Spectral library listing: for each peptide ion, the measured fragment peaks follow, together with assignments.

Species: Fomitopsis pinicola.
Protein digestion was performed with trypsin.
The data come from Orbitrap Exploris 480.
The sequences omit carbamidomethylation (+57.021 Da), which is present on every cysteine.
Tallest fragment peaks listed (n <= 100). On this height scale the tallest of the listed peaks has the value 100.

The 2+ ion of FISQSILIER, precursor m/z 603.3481
[
945.535, 100 <y8>
233.165, 75 <a2>
120.081, 54 <immonium F>
730.445, 30 <y6>
261.160, 15 <b2>
858.504, 14 <y7>
175.119, 14 <y1>
530.332, 13 <y4>
643.410, 10 <y5>
226.536, 10
216.099, 8 <internal SQ>
417.246, 7 <y3>
928.518, 6 <y8-NH3>
226.568, 6
1058.615, 5 <y9>
304.161, 5 <y2>
859.494, 5
841.492, 4
927.526, 4 <y8-H2O>
136.076, 4
201.124, 3 <internal IS>
251.103, 3
303.130, 3 <internal SQS>
398.202, 3
285.119, 3 <internal SQS-H2O>
348.194, 3 <b3>
420.753, 2 <y7-H2O++>
416.213, 2 <internal ISQS>
199.070, 2
129.102, 2
910.514, 2
188.104, 2 <internal SQ-CO>
311.171, 2
400.221, 2 <y3-NH3>
173.129, 2 <internal IS-CO>
181.061, 2
840.493, 2 <y7-H2O>
511.288, 1
929.502, 1
147.113, 1
683.344, 1
243.135, 1 <internal IE>
529.294, 1
955.517, 1
159.091, 1
915.540, 1
314.210, 1 <internal SIL>
330.183, 1 <b3-H2O>
418.244, 1
370.209, 1
]
Conf.: 99%